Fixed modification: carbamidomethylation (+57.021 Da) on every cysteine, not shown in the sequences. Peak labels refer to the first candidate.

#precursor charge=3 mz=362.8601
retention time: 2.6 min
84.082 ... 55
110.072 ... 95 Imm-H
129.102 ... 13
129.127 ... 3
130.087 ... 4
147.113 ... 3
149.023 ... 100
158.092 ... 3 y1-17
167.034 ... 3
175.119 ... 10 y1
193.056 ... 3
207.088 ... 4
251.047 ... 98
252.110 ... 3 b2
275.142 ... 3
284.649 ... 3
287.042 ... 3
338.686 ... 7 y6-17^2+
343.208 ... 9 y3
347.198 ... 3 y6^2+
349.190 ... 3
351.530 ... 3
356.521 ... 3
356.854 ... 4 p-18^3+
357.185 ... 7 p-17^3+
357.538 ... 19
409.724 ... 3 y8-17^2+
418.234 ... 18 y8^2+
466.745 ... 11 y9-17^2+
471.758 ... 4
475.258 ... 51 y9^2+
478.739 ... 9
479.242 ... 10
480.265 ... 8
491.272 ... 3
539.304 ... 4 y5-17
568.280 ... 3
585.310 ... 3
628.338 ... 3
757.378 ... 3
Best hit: HNAAHGRPAR (confidence 99%)
Theoretical neutral mass: 1085.5591 Da
Explained intensity: 38%
Bond coverage: 5 of 9
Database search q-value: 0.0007
Species: Frankia alni
Observed mass: 1085.558 Da
Order not fixed by the main ion series: H5-R7, P8-A9

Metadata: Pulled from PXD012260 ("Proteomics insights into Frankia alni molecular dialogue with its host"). Biological source: Frankia alni ACN14a. Recorded for this sample: strain: ACN14a. Proteins were proteolysed with trypsin. Recorded on Q Exactive.